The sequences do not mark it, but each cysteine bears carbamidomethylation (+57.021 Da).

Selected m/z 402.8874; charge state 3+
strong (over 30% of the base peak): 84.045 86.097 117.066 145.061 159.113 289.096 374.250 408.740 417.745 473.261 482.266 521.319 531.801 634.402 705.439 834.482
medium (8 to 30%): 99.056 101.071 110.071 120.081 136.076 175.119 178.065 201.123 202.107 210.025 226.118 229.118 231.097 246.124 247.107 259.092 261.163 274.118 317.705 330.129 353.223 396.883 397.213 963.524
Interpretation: GSVEEALFAKR, probability 99%
Elemental formula: C53H87N15O17
Error: -0.1 ppm
Matched intensity: 78%
Backbone bonds with an ion: 8 of 10
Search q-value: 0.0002
Neutral mass: 1205.640 Da
Identified fragments:
473.261: y(8)-H2O^2+
482.266: y(8)^2+
521.319: y(4)
86.097: imm. L/I
705.439: y(6)
531.801: y(9)^2+
417.745: y(7)^2+
374.250: y(3)
117.066: a(2)
84.045: imm. E-H2O
145.061: b(2)
408.740: y(7)-H2O^2+
634.402: y(5)
834.482: y(7)
201.123: VE-CO internal
229.118: VE internal
226.118: b(3)-H2O
175.119: y(1)
353.223: y(6)^2+
120.081: imm. F
259.092: EE internal
317.705: y(5)^2+
261.163: y(4)^2+
330.129: EEA internal
397.213: precursor-NH3^3+
396.883: precursor-H2O^3+
231.097: EE-CO internal
963.524: y(8)

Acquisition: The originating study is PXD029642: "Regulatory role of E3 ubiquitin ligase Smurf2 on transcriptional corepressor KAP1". Species sampled: Homo sapiens. Conditions of this sample: strain: HEK293T; material: cells; genotype: FLAG-KAP1 overexpression. Proteolysis was carried out with trypsin. The fragmentation method was HCD, and the measurements were made on Q Exactive.